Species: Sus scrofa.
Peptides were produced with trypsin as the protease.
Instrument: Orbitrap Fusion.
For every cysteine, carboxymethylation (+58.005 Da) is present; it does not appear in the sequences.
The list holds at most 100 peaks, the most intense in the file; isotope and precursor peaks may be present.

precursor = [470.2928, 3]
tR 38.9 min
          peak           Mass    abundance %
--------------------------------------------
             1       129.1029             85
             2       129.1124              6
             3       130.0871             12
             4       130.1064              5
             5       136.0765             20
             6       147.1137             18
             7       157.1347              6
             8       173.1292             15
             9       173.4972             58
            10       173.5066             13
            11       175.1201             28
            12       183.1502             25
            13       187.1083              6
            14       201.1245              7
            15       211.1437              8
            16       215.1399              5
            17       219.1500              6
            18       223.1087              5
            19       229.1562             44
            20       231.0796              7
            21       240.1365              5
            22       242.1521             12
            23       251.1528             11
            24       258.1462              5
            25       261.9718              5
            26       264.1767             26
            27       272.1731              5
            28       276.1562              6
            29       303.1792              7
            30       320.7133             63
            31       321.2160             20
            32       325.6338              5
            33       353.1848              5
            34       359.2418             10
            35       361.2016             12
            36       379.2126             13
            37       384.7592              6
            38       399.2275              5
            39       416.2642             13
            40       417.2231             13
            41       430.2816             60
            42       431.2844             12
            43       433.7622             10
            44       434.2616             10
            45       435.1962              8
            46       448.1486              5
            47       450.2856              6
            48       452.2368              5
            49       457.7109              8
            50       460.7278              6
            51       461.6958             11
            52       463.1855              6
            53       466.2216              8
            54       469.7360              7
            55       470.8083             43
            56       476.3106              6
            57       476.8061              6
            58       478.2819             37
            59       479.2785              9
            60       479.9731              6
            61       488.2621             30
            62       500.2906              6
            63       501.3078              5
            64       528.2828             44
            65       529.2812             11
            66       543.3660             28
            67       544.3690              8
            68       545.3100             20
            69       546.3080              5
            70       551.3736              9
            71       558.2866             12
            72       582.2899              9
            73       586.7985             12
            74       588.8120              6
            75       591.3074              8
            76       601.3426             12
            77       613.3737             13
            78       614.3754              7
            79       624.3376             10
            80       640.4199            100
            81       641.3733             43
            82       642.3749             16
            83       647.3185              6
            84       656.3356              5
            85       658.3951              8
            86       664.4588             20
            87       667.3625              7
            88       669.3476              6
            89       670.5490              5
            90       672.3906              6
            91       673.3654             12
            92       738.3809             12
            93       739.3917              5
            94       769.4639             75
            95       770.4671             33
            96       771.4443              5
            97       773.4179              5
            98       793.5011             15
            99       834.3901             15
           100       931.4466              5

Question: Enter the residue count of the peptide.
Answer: The peptide is 12 residues long.

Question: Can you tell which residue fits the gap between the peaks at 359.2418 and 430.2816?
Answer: The difference is 71.0398, which corresponds to alanine (A), residue mass 71.0371.

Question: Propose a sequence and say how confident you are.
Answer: LREELKPIALAR, 0.99

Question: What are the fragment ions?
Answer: 175.1201 y1, 320.7133 y6^2+, 321.2160 y6^2+ 13C, 359.2418 y3, 384.7592 y7^2+, 430.2816 y4, 431.2844 y4 13C, 433.7622 b7^2+, 434.2616 b7^2+ 13C, 500.2906 a4, 528.2828 b4, 529.2812 b4 13C, 543.3660 y5, 544.3690 y5 13C, 613.3737 a5, 614.3754 a5 13C, 624.3376 b5-17, 640.4199 y6, 641.3733 b5, 642.3749 b5 13C, 769.4639 b6, 770.4671 b6 13C

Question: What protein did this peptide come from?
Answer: Dihydrolipoamide acetyltransferase component of pyruvate dehydrogenase complex (DBT, A0A5G2QFH7), residues 537 to 548; it is shared, with other genes numbering 11.

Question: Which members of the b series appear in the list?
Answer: b4, b5, b6 and b7.

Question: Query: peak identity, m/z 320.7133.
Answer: What appears at m/z 320.7133 is y6^2+, namely the last 6 residues (PIALAR), charge 2+.